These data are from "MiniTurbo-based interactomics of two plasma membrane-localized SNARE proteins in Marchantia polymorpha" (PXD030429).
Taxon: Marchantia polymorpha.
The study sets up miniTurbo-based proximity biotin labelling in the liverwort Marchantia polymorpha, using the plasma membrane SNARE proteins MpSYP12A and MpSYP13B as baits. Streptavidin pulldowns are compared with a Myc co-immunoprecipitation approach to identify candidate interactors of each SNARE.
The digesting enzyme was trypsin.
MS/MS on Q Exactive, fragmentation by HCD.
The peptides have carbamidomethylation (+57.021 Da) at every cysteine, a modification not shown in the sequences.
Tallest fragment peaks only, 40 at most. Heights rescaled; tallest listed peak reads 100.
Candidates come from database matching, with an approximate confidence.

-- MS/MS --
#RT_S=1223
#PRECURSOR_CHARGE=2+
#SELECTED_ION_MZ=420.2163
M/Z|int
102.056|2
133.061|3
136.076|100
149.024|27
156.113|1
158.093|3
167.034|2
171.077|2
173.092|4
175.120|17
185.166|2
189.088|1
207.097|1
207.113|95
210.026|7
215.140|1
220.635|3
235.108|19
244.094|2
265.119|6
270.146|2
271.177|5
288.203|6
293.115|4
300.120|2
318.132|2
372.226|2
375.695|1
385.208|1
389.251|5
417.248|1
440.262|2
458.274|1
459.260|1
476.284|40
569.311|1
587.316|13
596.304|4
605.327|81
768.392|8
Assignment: AYESTLR
Estimated confidence: 0.99
Precursor mass error: -0.5 ppm
Matched intensity: 87%
Cleavages seen: 6 of 6
Protein's organism: Marchantia polymorpha
Precursor neutral mass: 838.418 Da
Order not shown by the fragments: none
Peak labels: immonium E at 102.056, immonium Y at 136.076, y1-NH3+ at 158.093, internal ST-H2O at 171.077, y1+ at 175.120, internal ST at 189.088, a2+ at 207.113, internal TL at 215.140, b2+ at 235.108, internal YE-CO at 265.119, y2-NH3+ at 271.177, y2+ at 288.203, internal YE at 293.115, internal EST-H2O at 300.120, internal EST at 318.132, y3-NH3+ at 372.226, y6-H2O++ at 375.695, y3+ at 389.251, y4-H2O+ at 458.274, y4-NH3+ at 459.260, y4+ at 476.284, y5-H2O+ at 587.316, y5+ at 605.327, y6+ at 768.392